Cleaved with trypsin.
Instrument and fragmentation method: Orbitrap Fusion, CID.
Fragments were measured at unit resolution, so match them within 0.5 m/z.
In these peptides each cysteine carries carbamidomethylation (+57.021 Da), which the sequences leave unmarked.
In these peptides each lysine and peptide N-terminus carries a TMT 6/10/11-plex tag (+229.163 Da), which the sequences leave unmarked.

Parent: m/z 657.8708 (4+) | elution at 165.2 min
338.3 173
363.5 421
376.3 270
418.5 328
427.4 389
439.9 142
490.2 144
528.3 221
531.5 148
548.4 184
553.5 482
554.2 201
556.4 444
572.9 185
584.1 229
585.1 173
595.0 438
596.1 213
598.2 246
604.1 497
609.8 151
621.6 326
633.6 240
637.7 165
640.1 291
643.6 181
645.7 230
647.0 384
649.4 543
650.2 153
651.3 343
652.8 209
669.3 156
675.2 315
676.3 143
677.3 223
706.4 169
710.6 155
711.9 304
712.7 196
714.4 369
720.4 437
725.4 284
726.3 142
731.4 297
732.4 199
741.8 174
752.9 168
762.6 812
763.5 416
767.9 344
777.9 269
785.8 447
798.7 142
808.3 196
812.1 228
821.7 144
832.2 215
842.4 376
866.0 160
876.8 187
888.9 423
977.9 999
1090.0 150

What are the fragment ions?
376.3	y1
427.4	y5 2+
490.2	b2
548.4	y7 2+
633.6	y14 3+
711.9	y10 2+
725.4	y4
726.3	y4 iso1
731.4	b4
762.6	y11 2+
767.9	b11 2+
812.1	y12 2+
832.2	b12 2+
888.9	b13 2+

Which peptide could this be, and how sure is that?
YPQLFQVTLDVELQPHDK
Assignment confidence: 90%

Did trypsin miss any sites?
Count: 0.

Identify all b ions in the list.
b2, b4, b11, b12 and b13.